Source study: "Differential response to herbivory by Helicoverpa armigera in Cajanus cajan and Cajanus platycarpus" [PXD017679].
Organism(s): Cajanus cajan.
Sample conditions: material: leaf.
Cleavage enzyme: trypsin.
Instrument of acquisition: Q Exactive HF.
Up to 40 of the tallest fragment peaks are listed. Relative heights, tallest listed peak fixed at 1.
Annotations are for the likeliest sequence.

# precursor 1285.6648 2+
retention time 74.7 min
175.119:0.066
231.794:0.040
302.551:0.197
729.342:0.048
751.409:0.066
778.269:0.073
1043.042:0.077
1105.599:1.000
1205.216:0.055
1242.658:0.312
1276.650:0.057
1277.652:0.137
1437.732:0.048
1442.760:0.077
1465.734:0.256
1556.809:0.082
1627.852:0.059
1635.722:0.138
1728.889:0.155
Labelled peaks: 175.119 [y1], 729.342 [b7], 751.409 [y6], 1043.042 [y20^2], 1105.599 [y10], 1242.658 [y11], 1276.650 [precursor-H2O^2], 1437.732 [a14], 1442.760 [y13], 1465.734 [b14], 1556.809 [y14], 1627.852 [y15], 1728.889 [y16]
Putative peptide: LKEDGADITANSLHPGTVTTNLFR
Probability correct: 90%
Not ruled out: none
Mods: none
Molecular formula: C111H180N32O38
Intensity explained: 78%
Backbone bonds with an ion: 10 of 23
Source protein: WW domain-containing oxidoreductase (KK1_007470, A0A151U691)
Protein positions: 216-239